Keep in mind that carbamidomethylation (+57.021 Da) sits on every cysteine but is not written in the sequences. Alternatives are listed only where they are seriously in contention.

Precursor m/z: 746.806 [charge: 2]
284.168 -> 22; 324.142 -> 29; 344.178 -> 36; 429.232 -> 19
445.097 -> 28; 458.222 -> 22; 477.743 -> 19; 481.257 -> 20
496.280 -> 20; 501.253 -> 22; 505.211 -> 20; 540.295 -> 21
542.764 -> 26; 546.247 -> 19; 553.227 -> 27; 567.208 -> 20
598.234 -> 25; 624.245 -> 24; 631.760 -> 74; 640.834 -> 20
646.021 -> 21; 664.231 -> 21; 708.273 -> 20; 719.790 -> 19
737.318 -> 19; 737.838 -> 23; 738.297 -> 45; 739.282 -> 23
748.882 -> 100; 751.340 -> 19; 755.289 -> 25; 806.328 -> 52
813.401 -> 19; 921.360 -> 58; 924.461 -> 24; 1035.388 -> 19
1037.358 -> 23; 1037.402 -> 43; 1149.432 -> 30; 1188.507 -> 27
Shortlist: {"TELNNDMEMMHK": 0.99}
Calculated mass: 1491.6156 Da
Explained intensity: 33%
Bonds covered: 7 of 11
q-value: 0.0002
Precursor neutral mass: 1491.597 Da
Termini: one end was not made by the enzyme
Explained peaks:
y10²⁺	631.760
y7	921.360
y6	806.328
precursor-NH3²⁺	738.297
b3	344.178
y9	1149.432
b4	458.222
y2	284.168
y8	1035.388
y4	546.247

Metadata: Protein digestion was performed with trypsin. Data were collected on timsTOF Pro.